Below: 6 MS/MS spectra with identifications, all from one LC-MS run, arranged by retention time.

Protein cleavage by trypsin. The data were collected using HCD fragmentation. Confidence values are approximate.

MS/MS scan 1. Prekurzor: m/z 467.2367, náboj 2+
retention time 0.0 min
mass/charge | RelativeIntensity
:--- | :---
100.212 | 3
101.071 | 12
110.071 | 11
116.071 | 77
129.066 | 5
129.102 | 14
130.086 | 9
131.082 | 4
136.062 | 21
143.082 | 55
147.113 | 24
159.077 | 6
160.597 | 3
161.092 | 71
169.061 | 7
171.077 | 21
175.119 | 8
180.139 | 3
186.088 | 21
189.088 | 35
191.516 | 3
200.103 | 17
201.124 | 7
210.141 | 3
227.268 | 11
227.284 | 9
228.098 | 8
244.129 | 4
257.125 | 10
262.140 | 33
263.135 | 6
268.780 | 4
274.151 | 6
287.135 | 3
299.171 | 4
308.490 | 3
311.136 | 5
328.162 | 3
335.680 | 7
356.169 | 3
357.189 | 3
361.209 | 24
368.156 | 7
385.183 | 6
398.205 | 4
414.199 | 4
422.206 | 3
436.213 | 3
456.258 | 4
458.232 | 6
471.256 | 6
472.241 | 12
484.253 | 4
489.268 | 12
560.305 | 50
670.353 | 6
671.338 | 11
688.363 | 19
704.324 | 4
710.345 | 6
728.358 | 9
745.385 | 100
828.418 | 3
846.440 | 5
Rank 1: STGQAQVDK
Estimated confidence: firm
Fragment matches:
* 101.071 = imm. Q
* 129.102 = y(1)-H2O
* 130.086 = y(1)-NH3
* 131.082 = internal-TG-CO
* 147.113 = y(1)
* 159.077 = internal-TG
* 161.092 = a(2)
* 171.077 = b(2)-H2O
* 186.088 = internal-GQ
* 189.088 = b(2)
* 200.103 = internal-QA
* 228.098 = b(3)-H2O
* 244.129 = y(2)-H2O
* 257.125 = internal-GQA
* 262.140 = y(2)
* 287.135 = internal-TGQ
* 299.171 = internal-AQV
* 328.162 = internal-QAQ
* 335.680 = y(6)-H2O^2
* 361.209 = y(3)
* 385.183 = internal-GQAQ
* 414.199 = internal-AQVD
* 458.232 = parent-H2O^2
* 471.256 = y(4)-H2O
* 472.241 = y(4)-NH3
* 489.268 = y(4)
* 560.305 = y(5)
* 670.353 = y(6)-H2O
* 671.338 = y(6)-NH3
* 688.363 = y(6)
* 728.358 = y(7)-NH3
* 745.385 = y(7)
* 828.418 = y(8)-H2O
* 846.440 = y(8)

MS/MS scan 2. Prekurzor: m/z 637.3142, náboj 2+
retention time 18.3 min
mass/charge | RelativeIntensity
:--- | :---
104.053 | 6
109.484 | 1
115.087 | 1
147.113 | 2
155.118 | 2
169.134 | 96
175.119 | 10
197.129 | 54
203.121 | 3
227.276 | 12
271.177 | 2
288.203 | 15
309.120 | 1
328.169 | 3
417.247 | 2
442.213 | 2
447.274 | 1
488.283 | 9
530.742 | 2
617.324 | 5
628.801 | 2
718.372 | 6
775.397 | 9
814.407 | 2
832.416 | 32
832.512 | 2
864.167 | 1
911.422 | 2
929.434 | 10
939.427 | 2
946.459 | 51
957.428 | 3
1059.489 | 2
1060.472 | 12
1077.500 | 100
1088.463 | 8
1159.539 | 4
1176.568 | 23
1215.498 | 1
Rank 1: PVMNGGTEAELR
Estimated confidence: firm
Fragment matches:
* 104.053 = imm. M
* 169.134 = a(2)
* 175.119 = y(1)
* 197.129 = b(2)
* 271.177 = y(2)-NH3
* 288.203 = y(2)
* 328.169 = b(3)
* 417.247 = y(3)
* 442.213 = b(4)
* 488.283 = y(4)
* 530.742 = y(10)-NH3^2
* 617.324 = y(5)
* 628.801 = parent-NH3^2
* 718.372 = y(6)
* 775.397 = y(7)
* 814.407 = y(8)-H2O
* 832.416 = y(8)
* 929.434 = y(9)-NH3
* 946.459 = y(9)
* 1059.489 = y(10)-H2O
* 1060.472 = y(10)-NH3
* 1077.500 = y(10)
* 1159.539 = y(11)-NH3
* 1176.568 = y(11)

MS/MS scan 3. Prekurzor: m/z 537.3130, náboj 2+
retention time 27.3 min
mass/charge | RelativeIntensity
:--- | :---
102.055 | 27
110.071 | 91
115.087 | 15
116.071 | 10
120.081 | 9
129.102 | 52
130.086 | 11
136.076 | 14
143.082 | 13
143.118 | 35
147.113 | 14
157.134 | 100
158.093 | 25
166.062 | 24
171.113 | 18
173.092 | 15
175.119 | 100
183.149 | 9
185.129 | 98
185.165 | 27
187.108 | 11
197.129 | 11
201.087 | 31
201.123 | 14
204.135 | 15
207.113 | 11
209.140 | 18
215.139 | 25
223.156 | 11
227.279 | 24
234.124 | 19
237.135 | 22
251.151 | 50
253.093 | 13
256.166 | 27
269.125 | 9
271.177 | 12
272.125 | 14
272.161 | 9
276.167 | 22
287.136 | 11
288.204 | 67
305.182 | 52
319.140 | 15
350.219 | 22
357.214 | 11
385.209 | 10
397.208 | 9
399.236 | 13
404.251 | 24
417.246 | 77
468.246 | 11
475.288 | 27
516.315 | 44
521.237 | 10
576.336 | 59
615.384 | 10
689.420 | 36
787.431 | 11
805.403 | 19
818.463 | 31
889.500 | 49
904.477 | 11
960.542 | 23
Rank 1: LAAEITAVTGK
Estimated confidence: firm
Fragment matches:
* 102.055 = imm. E
* 129.102 = y(1)-H2O
* 130.086 = y(1)-NH3
* 147.113 = y(1)
* 157.134 = a(2)
* 185.129 = b(2)
* 187.108 = y(2)-NH3
* 204.135 = y(2)
* 256.166 = b(3)
* 272.125 = internal-AAE
* 272.161 = internal-TAV
* 305.182 = y(3)
* 357.214 = a(4)
* 385.209 = b(4)
* 404.251 = y(4)
* 475.288 = y(5)
* 576.336 = y(6)
* 689.420 = y(7)
* 818.463 = y(8)
* 889.500 = y(9)
* 960.542 = y(10)

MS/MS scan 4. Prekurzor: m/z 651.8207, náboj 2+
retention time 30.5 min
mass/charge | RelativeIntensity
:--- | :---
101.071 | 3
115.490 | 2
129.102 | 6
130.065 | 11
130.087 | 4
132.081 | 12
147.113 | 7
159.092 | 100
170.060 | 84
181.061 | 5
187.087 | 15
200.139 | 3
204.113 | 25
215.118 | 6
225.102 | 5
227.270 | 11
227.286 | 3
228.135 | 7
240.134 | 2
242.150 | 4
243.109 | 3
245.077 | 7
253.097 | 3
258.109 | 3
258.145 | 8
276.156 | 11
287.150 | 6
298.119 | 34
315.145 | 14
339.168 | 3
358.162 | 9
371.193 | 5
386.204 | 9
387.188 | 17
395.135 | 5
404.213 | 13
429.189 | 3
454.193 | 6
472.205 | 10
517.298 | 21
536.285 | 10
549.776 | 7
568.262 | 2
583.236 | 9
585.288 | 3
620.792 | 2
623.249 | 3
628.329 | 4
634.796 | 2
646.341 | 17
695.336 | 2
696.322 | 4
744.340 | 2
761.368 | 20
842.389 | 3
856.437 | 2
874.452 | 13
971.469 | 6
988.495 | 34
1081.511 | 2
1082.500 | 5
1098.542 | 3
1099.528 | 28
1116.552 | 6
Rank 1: WQNLDELQEK
Estimated confidence: firm
Fragment matches:
* 101.071 = imm. Q
* 129.102 = y(1)-H2O
* 130.087 = y(1)-NH3
* 147.113 = y(1)
* 159.092 = imm. W
* 200.139 = internal-NL-CO
* 228.135 = internal-NL
* 242.150 = internal-LQ
* 243.109 = internal-QN
* 245.077 = internal-DE
* 258.109 = internal-QE
* 258.145 = y(2)-H2O
* 276.156 = y(2)
* 287.150 = a(2)
* 298.119 = b(2)-NH3
* 315.145 = b(2)
* 358.162 = internal-LDE
* 371.193 = internal-ELQ
* 386.204 = y(3)-H2O
* 387.188 = y(3)-NH3
* 404.213 = y(3)
* 429.189 = b(3)
* 472.205 = internal-NLDE
* 517.298 = y(4)
* 549.776 = y(9)-H2O^2
* 628.329 = y(5)-H2O
* 646.341 = y(5)
* 744.340 = y(6)-NH3
* 761.368 = y(6)
* 856.437 = y(7)-H2O
* 874.452 = y(7)
* 971.469 = y(8)-NH3
* 988.495 = y(8)
* 1098.542 = y(9)-H2O
* 1099.528 = y(9)-NH3
* 1116.552 = y(9)

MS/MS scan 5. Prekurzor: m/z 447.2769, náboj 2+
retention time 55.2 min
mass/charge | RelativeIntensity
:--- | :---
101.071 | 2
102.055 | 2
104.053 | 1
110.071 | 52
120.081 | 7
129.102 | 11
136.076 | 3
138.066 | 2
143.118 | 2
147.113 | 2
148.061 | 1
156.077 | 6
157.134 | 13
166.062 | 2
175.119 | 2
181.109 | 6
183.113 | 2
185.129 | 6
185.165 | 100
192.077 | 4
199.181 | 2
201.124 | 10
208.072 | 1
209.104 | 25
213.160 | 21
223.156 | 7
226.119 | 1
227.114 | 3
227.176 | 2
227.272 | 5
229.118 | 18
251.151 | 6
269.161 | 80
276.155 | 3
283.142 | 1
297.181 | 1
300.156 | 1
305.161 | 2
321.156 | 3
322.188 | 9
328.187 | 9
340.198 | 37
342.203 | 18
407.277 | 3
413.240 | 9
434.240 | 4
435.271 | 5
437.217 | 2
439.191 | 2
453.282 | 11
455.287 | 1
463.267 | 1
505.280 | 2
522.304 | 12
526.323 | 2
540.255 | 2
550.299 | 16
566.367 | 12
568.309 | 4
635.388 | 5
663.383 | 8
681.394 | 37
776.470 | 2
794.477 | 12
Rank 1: VLDLIAHI
Estimated confidence: firm
Fragment matches:
* 110.071 = imm. H
* 157.134 = internal-IA-CO
* 181.109 = internal-AH-CO
* 185.129 = internal-IA
* 185.165 = a(2)
* 199.181 = internal-LI-CO
* 201.124 = internal-LD-CO
* 209.104 = internal-AH
* 213.160 = b(2)
* 227.176 = internal-LI
* 229.118 = internal-LD
* 251.151 = y(2)-H2O
* 269.161 = y(2)
* 322.188 = y(3)-H2O
* 328.187 = b(3)
* 340.198 = y(3)
* 342.203 = internal-LDL
* 413.240 = internal-DLIA
* 435.271 = y(4)-H2O
* 453.282 = y(4)
* 455.287 = internal-LDLI
* 566.367 = y(5)
* 663.383 = y(6)-H2O
* 681.394 = y(6)
* 776.470 = y(7)-H2O
* 794.477 = y(7)

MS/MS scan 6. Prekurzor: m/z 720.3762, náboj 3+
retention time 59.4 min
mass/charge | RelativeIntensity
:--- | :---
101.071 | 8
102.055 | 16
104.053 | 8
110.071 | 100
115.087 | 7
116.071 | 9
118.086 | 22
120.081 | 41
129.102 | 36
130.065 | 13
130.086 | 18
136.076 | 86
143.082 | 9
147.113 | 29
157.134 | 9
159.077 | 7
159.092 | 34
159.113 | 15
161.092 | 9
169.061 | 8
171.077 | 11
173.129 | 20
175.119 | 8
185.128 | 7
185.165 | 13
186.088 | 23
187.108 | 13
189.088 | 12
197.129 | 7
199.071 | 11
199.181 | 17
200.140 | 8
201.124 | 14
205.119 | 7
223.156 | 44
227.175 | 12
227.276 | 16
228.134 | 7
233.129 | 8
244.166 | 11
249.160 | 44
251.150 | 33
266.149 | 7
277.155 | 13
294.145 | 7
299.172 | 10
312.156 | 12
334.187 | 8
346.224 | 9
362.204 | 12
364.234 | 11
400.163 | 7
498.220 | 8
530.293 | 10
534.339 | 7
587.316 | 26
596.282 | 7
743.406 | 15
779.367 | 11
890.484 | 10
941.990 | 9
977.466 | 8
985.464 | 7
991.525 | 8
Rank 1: YIANILDHDITFGVGPAGTGK
Estimated confidence: good
Fragment matches:
* 110.071 = imm. H
* 120.081 = imm. F
* 129.102 = y(1)-H2O
* 130.086 = y(1)-NH3
* 136.076 = imm. Y
* 147.113 = y(1)
* 157.134 = internal-IA-CO
* 159.077 = internal-GT
* 185.128 = internal-IA
* 186.088 = internal-AN
* 187.108 = y(2)-NH3
* 199.181 = internal-IL-CO
* 200.140 = internal-NI-CO
* 227.175 = internal-IL
* 228.134 = internal-NI
* 249.160 = a(2)
* 277.155 = b(2)
* 299.172 = internal-IAN
* 362.204 = y(4)
* 530.293 = y(6)
* 587.316 = y(7)
* 743.406 = y(9)
* 890.484 = y(10)
* 941.990 = y(19)^2
* 991.525 = y(11)